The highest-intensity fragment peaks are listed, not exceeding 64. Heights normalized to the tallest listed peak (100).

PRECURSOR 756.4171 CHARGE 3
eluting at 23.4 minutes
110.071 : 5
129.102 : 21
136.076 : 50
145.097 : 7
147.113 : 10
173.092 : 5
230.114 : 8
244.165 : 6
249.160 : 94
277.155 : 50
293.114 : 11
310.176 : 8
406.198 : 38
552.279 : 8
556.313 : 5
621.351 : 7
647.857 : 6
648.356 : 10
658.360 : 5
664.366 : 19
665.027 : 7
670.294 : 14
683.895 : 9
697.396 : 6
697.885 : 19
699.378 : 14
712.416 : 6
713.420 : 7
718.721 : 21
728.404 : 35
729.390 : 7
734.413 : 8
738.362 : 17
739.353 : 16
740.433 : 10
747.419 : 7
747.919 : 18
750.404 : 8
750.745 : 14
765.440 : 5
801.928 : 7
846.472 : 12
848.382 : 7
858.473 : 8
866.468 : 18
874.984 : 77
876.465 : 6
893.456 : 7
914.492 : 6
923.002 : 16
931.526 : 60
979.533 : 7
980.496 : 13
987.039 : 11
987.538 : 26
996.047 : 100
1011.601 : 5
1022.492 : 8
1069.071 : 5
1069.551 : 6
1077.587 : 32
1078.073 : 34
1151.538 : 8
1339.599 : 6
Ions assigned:
mz,ion
147.113,y1
310.176,y2
552.279,y4
738.362,y5
980.496,y7
846.472,y14^2
874.984,y15^2
931.526,y16^2
621.351,y16^3
996.047,y17^2
664.366,y17^3
1077.587,y18^2
718.721,y18^3
277.155,b2
406.198,b3
765.440,b14^2
979.533,b17^2
129.102,y1-18
987.039,y17-18^2
987.538,y17-17^2
1069.071,y18-17^2
249.160,a2
750.745,precursor-17^3
293.114,int. YE
136.076,Y immonium
Candidate peptides:
1) LYELGGTRKGLVNKWNQYK 99%
Chemical formula: C104H163N29O28
Explained intensity: 65%
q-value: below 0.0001
Protein's organism: Akkermansia muciniphila
Measured neutral mass: 2266.229 Da
Stretches of unproven order: G6-V12, N13-K14, N16-Q17

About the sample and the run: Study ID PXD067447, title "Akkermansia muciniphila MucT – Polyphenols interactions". The sample material stems from Akkermansia muciniphila ATCC BAA-835. Recorded for this sample: strain: MucT (ATCC BAA-835); material: cells; medium: basal medium; treatment: vehicle control; time: 21 h. The enzyme used for digestion was trypsin. MS/MS on Orbitrap Exploris 480, fragmentation by HCD.